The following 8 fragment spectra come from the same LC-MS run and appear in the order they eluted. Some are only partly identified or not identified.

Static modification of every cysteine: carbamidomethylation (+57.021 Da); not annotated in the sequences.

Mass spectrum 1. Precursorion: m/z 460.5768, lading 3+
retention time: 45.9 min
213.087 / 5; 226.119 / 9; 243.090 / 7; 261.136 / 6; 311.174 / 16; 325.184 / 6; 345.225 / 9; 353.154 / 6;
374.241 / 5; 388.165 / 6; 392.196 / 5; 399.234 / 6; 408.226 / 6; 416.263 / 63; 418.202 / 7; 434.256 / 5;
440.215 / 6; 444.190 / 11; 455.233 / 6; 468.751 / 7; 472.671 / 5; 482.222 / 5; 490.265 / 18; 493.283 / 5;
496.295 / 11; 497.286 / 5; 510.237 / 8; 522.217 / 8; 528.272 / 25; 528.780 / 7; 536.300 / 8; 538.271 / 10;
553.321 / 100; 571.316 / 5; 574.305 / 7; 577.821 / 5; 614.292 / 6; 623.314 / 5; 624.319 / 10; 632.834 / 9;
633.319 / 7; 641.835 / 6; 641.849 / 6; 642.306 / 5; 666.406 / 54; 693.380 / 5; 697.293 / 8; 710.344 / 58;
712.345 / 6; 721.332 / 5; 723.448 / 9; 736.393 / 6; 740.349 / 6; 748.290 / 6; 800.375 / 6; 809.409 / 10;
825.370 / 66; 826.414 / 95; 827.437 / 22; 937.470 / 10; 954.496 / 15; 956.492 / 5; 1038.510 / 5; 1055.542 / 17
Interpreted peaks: 553.321 (y5), 416.263 (y4), 666.406 (y6), 528.272 (y9^2), 1055.542 (y9), 954.496 (y8), 937.470 (y8-NH3), 809.409 (b7-H2O), 632.834 (y11-H2O^2), 345.225 (y3), 226.119 (b2), 697.293 (b6-NH3), 536.300 (y5-NH3), 633.319 (y11-NH3^2), 399.234 (y4-NH3), 641.835 (y11^2), 325.184 (b3), 408.226 (b4-H2O), 1038.510 (y9-NH3)
Putative peptide: PQVTQCIHALGR - 99%
Molecular formula: C58H98N20O17S
Precursor error: -3.9 ppm
Explained intensity: 42%
Bonds covered: 8 of 11

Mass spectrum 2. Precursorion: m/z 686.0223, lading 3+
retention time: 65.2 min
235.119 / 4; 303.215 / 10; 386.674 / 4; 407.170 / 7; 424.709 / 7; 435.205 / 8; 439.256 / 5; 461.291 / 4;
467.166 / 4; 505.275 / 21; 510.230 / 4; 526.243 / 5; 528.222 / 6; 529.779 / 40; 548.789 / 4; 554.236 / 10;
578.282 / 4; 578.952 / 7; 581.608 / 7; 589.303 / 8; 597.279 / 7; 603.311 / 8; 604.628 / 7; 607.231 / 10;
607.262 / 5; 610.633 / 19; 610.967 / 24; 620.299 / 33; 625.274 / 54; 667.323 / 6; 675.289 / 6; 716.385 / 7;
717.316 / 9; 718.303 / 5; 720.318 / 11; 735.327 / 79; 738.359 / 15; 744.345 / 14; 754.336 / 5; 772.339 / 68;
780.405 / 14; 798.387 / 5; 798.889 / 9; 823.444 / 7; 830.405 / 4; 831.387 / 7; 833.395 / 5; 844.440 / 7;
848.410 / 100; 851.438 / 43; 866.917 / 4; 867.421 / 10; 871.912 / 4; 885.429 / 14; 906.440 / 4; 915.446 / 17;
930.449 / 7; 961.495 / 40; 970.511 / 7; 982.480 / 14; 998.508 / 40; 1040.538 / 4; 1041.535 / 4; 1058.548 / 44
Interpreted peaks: 848.410 (y7), 735.327 (y6), 625.274 (internal-PHGDFA), 1058.548 (y9), 851.438 (b8), 998.508 (b9), 961.495 (y8), 529.779 (y9^2), 620.299 (y5), 610.967 (y16^3+i), 505.275 (y4), 610.633 (y16^3), 915.446 (y16^2), 780.405 (b7), 303.215 (y2), 554.236 (internal-PHGDF), 717.316 (y6-H2O), 603.311 (y10^2), 424.709 (y7^2), 407.170 (internal-PHGD), 823.444 (a8), 970.511 (a9), 831.387 (y7-NH3), 718.303 (y6-NH3), 439.256 (internal-PIID), 798.387 (y14^2), 906.440 (y16-H2O^2), 578.282 (y15^3), 830.405 (y7-H2O), 866.917 (y15^2), 1041.535 (y9-H2O+i), 235.119 (internal-PH), 461.291 (b4), 1040.538 (y9-H2O)
Putative peptide: IIPHGDFAFPIIDDSDRK - 75%

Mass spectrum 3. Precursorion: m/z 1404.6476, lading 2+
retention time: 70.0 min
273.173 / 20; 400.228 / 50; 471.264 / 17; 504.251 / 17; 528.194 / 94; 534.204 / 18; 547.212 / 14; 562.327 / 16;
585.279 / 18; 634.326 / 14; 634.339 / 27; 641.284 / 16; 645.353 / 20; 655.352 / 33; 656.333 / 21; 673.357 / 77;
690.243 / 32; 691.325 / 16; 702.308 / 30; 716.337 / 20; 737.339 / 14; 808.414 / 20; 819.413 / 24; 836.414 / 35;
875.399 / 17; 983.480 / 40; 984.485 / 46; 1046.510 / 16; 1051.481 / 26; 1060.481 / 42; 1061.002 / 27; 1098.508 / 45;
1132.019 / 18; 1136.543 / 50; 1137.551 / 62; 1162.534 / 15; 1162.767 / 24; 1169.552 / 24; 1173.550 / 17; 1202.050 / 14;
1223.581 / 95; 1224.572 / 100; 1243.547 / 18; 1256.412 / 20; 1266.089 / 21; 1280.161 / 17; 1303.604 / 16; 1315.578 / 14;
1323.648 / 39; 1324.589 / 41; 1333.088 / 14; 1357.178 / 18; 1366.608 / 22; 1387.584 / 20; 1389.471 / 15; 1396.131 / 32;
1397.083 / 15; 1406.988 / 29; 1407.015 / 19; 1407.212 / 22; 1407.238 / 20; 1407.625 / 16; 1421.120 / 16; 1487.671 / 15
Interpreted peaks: none made
Putative peptide: no reliable match

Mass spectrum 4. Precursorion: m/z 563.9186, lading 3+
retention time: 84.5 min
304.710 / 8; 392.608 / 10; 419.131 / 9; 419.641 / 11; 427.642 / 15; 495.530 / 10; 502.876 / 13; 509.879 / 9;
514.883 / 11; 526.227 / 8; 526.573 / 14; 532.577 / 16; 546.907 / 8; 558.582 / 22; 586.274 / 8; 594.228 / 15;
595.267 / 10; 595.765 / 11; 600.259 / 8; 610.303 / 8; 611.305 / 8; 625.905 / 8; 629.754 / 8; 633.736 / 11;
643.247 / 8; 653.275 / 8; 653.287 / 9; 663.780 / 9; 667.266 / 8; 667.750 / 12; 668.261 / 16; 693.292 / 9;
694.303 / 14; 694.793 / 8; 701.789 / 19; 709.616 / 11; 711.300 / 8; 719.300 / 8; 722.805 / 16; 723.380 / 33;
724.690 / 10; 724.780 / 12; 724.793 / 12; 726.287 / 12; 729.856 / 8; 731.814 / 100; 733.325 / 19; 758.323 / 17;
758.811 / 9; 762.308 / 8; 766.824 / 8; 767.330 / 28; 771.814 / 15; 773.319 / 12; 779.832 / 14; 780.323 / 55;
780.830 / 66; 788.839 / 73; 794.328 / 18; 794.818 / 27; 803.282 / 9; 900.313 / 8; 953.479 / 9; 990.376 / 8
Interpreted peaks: 731.814 (y13^2), 788.839 (y14^2), 780.830 (y14-NH3^2+i), 780.323 (y14-NH3^2), 723.380 (y6), 722.805 (y13-H2O^2), 694.303 (y12-H2O^2), 779.832 (y14-H2O^2), 595.765 (y10^2+i), 595.267 (y10^2), 694.793 (y12-NH3^2), 526.227 (y14^3), 610.303 (y5)
Putative peptide: LNGTDAEDILMNAFK plus a calcium ion in place of two protons (+37.947 Da), site not determined - 40%

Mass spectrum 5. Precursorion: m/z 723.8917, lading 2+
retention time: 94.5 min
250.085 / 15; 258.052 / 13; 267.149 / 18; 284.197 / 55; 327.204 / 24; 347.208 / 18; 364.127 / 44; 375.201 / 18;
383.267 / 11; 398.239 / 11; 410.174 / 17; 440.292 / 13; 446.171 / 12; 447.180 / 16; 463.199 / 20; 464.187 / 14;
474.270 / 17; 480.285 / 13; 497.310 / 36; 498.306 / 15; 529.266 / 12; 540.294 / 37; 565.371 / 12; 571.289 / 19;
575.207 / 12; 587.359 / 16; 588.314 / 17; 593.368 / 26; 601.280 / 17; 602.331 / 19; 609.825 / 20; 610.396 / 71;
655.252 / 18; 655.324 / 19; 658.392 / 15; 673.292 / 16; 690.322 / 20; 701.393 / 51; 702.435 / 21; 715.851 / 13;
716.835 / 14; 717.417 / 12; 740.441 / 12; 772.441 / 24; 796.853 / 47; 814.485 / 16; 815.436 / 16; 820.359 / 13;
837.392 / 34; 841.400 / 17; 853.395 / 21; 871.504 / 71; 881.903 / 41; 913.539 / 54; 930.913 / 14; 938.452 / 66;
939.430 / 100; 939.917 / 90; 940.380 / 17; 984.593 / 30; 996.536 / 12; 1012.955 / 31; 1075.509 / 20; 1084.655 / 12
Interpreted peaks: 610.396 (b6), 871.504 (b9), 284.197 (b3), 364.127 (y3), 497.310 (b5), 837.392 (y8), 984.593 (b10), 593.368 (b6-NH3), 327.204 (internal-LVN), 463.199 (y4), 690.322 (y7), 375.201 (internal-NIF), 474.270 (internal-VNIF), 673.292 (y7-NH3), 814.485 (b8), 250.085 (y2), 820.359 (y8-NH3), 480.285 (b5-NH3), 446.171 (y4-NH3), 740.441 (b7-NH3), 383.267 (b4)
Putative peptide: AVLVNIFGGIVNCA - 99%
Molecular formula: C65H107N17O18S
Precursor error: -0.8 ppm
Explained intensity: 35%
Bonds covered: 10 of 13

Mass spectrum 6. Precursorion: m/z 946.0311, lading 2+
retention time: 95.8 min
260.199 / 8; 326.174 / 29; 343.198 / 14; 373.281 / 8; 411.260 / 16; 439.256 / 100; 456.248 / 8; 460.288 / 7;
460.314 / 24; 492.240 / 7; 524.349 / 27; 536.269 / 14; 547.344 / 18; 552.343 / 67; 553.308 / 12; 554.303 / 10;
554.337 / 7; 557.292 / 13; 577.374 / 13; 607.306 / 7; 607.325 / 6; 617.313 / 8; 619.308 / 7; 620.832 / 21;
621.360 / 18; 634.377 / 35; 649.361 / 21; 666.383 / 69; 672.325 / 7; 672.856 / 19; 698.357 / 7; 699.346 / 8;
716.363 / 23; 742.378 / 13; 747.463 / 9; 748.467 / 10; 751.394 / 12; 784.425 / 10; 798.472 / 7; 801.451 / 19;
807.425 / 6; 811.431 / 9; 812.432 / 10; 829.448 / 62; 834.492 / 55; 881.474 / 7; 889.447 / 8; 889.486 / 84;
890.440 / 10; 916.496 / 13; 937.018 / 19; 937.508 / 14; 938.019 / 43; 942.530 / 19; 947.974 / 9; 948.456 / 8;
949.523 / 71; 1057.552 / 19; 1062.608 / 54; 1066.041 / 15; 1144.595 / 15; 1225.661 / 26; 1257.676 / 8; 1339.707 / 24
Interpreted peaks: 439.256 (b4), 666.383 (b6), 552.343 (b5), 829.448 (b7), 326.174 (internal-PLD), 524.349 (a5), 460.314 (y4), 716.363 (internal-PLDLNY), 649.361 (b6-NH3), 1057.552 (b9), 942.530 (b8), 801.451 (a7), 547.344 (y5), 411.260 (a4), 812.432 (b7-H2O+i), 811.431 (b7-H2O), 456.248 (internal-LDLN), 260.199 (y2), 373.281 (y3)
Putative peptide: LPLDLNYLDTLASSIIK isolated at M+2 - 90%
Molecular formula: C87H145N19O27
Explained intensity: 41%
Bonds covered: 10 of 16

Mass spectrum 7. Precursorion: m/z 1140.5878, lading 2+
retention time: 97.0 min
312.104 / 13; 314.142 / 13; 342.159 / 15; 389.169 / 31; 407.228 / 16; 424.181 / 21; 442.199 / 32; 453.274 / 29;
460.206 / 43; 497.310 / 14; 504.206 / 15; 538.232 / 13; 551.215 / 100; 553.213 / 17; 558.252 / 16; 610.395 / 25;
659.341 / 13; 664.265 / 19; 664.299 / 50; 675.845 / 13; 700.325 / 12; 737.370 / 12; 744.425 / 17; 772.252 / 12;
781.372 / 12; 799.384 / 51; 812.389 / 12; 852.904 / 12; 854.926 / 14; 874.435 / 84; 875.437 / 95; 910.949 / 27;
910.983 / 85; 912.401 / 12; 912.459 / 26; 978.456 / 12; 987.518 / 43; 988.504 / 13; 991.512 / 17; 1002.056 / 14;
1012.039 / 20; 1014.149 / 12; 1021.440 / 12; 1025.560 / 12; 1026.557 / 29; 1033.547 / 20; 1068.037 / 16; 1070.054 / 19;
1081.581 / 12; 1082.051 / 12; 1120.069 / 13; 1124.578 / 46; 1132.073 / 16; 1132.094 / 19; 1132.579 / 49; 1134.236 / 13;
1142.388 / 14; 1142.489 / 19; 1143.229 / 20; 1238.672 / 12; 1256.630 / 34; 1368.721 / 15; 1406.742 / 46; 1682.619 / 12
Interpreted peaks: 551.215 (y4), 910.983 (y15^2), 874.435 (y7), 799.384 (b8), 664.299 (y5), 1124.578 (y9), 1406.742 (b13), 460.206 (b5), 987.518 (y8), 442.199 (b5-H2O), 389.169 (internal-ADTT), 453.274 (internal-PIEI), 912.459 (b9), 1012.039 (y17^2), 1132.073 (precursor-NH3^2), 1368.721 (y11), 675.845 (y11-H2O^2), 781.372 (b8-H2O), 1025.560 (b10)
Putative peptide: AADTTPIEILMHLPLLCEDK - 99%
Molecular formula: C100H166N24O32S2
Precursor error: +3.0 ppm
Explained intensity: 48%
Bonds covered: 10 of 19

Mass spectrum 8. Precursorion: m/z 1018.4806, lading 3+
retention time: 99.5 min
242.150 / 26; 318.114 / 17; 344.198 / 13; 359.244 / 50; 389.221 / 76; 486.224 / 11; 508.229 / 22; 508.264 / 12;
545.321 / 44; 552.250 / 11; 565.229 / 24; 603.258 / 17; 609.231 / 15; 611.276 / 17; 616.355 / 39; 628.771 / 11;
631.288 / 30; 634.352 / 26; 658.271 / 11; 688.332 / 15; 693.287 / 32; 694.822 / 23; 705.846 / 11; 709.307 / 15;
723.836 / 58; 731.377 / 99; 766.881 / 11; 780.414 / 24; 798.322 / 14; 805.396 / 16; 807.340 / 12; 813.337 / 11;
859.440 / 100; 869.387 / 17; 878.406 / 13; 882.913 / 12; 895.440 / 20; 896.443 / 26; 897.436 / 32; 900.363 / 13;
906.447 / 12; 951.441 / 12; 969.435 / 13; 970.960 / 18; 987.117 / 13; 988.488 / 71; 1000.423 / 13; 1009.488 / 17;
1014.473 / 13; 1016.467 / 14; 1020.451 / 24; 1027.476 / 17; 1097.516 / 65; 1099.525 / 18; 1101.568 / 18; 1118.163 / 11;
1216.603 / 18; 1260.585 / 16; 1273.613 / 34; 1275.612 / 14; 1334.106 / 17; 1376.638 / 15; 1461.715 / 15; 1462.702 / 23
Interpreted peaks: none made
Putative peptide: unknown

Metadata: Sample: Adineta vaga. Sample conditions: material: whole animal soluble protein extract. Protease used: trypsin. The mass spectrometer was timsTOF Pro.